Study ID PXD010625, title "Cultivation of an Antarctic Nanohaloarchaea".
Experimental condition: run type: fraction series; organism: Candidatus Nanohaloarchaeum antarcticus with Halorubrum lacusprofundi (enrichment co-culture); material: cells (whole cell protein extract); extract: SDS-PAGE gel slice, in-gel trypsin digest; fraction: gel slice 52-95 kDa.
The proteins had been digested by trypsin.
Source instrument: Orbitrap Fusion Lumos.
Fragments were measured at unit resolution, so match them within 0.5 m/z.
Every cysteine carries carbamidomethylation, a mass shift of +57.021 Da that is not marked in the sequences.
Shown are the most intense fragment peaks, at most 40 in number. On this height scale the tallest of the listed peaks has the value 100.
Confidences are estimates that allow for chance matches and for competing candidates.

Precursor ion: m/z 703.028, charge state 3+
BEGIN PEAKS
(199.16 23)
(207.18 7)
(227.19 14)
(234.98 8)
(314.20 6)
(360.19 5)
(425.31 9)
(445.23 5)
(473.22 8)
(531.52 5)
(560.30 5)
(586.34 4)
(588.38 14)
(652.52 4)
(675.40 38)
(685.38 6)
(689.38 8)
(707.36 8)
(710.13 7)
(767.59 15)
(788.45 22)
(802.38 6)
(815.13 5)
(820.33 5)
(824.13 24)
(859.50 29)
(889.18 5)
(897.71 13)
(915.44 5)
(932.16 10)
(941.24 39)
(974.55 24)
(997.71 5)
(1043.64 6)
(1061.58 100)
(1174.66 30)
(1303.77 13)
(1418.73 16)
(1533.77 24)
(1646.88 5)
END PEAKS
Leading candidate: LLSFLDDEISDALSYHLR 0.99
PTMs: none
Formula: C95H147N23O31
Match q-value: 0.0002
Precursor neutral mass: 2106.062 Da
Ion assignments:
a2	199.16
b2	227.19
b3	314.20
y3	425.31
y9++	531.52
y4	588.38
y11++	652.52
y5	675.40
b6	689.38
y12++	710.13
y13++	767.59
y6	788.45
y14-H2O++	815.13
y14++	824.13
y7	859.50
y15++	897.71
b8-H2O	915.44
y16-H2O++	932.16
y16++	941.24
y8	974.55
y17++	997.71
y9-H2O	1043.64
y9	1061.58
y10	1174.66
y11	1303.77
y12	1418.73
y13	1533.77
y14	1646.88